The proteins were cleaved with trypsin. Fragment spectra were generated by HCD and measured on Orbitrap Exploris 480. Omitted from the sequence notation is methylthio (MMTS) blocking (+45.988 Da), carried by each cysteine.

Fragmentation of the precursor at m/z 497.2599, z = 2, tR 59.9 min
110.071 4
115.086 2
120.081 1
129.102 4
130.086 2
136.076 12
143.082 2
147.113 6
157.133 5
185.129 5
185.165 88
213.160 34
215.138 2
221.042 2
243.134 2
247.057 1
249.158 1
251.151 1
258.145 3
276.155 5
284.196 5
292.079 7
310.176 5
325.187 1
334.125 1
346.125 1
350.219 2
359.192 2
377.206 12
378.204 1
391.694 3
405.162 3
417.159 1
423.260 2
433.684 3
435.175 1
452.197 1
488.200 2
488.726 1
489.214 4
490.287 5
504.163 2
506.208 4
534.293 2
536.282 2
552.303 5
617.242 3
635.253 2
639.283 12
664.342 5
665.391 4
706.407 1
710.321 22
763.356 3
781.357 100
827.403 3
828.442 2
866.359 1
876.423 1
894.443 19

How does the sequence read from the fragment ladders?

Precursor m/z 497.2599, charge 2+, neutral mass 992.505 Da.

y ions, from the C-terminus, starting at water plus a proton (19.018):
y1 147.113: +128.095 = K
y2 276.155: +129.042 = E
y3 377.206: +101.051 = T
y4 490.287: +113.081 = L/I
y5 639.283: +148.996 = C(+45.99)
y6 710.321: +71.038 = A
y7 781.357: +71.036 = A
y8 894.443: +113.086 = L/I
From the last y ion to the whole peptide (MH+): 99.07 = V

b ladder from the N-terminus, baseline proton = 1.007:
b2 213.160: +212.153 = a gap (could be L/I + V, in either order)
b3 284.196: +71.036 = A

The peptide matched here is VLAACLTEK; its mass is calculated as 992.503 Da. The steps do not tell L from I, so the letters chosen there are not shown by the ladders.

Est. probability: 0.99
Assigned peaks:
* 115.086 = internal AA-28
* 129.102 = y1-18
* 130.086 = y1-17
* 143.082 = internal AA
* 147.113 = y1
* 157.133 = internal LA-28
* 185.129 = internal LA
* 185.165 = a2
* 213.160 = b2
* 215.138 = internal LT
* 221.042 = internal AC
* 258.145 = y2-18
* 276.155 = y2
* 284.196 = b3
* 292.079 = internal AAC
* 334.125 = internal ACL
* 359.192 = y3-18
* 377.206 = y3
* 405.162 = internal LAAC
* 435.175 = internal ACLT
* 490.287 = y4
* 639.283 = y5
* 710.321 = y6
* 781.357 = y7
* 876.423 = y8-18
* 894.443 = y8